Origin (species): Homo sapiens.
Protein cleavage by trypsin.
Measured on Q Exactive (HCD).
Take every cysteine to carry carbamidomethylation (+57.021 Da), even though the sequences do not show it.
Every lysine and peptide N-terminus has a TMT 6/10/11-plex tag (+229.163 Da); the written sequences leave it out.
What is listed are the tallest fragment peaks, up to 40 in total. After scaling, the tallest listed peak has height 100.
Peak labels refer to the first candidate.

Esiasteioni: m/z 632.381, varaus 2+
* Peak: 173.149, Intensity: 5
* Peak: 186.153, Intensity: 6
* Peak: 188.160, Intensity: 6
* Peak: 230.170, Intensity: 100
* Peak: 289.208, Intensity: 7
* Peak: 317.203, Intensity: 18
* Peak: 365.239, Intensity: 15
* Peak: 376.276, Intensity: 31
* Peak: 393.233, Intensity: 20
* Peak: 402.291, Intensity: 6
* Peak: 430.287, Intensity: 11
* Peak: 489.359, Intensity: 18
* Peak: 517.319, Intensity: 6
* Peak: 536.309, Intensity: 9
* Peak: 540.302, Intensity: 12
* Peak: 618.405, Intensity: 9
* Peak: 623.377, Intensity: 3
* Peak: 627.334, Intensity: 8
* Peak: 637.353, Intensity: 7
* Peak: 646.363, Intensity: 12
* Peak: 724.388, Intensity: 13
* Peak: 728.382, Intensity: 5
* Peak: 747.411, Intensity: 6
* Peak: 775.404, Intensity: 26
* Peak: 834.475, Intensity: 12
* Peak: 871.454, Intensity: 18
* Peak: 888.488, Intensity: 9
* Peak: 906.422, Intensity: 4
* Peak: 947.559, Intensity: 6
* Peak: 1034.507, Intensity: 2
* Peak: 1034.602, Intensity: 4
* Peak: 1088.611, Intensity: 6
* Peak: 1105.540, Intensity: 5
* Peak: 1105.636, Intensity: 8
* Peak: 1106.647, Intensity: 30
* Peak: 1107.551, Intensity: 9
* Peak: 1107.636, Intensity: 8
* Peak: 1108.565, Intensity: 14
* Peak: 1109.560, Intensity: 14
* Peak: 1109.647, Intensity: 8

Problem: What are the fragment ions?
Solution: 230.170: cleaved tag | 289.208: a1 | 317.203: b1 | 376.276: y1 | 402.291: a2 | 430.287: b2 | 489.359: y2 | 517.319: b3 | 618.405: y3 | 623.377: p-H2O²⁺ | 646.363: b4 | 747.411: a5 | 775.404: b5 | 834.475: y5 | 888.488: b6 | 947.559: y6

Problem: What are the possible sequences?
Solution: SLSEEIK (95%)

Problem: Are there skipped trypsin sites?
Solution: Zero.

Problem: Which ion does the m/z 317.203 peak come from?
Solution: The peak at m/z 317.203 belongs to b1, i.e. the first residue (S), charge 1+.

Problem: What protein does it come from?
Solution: Ferry endosomal RAB5 effector complex subunit 3 (FERRY3, Q9NQ89), residues 241 to 247 (other genes whose proteins hold it: 2).